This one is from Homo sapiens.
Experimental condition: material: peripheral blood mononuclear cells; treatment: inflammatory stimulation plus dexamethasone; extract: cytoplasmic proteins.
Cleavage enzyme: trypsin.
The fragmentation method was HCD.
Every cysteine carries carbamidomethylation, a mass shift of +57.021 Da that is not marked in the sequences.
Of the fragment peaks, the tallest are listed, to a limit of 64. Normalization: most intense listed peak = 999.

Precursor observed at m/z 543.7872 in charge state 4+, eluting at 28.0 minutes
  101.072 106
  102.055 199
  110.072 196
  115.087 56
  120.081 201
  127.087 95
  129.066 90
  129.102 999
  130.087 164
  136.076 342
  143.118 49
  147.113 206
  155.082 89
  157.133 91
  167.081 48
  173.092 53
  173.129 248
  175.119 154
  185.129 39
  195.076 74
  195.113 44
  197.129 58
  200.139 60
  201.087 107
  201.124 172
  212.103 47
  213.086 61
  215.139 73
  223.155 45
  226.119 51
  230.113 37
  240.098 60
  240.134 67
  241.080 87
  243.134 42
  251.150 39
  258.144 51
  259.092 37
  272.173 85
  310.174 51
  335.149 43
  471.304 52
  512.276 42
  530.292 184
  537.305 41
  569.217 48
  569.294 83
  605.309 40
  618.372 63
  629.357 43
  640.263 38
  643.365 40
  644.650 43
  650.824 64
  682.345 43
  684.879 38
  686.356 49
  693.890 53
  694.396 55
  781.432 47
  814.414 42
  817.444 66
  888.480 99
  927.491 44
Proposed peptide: QEAEEAKEALLQASRDQKK
Match probability: 0.60
Lower-ranked matches: other (prob. 0.40)
Annotation: 101.072 -> a(1) | 102.055 -> immonium E | 129.102 -> y(1)-H2O | 130.087 -> y(1)-NH3 | 147.113 -> y(1) | 230.113 -> a(2) | 240.098 -> b(2)-H2O | 241.080 -> b(2)-NH3 | 537.305 -> y(9)²⁺ | 569.217 -> b(5)-H2O | 629.357 -> y(11)²⁺ | 640.263 -> b(6)-H2O | 684.879 -> y(12)-H2O²⁺ | 693.890 -> y(12)²⁺ | 694.396 -> y(12)²⁺ M+1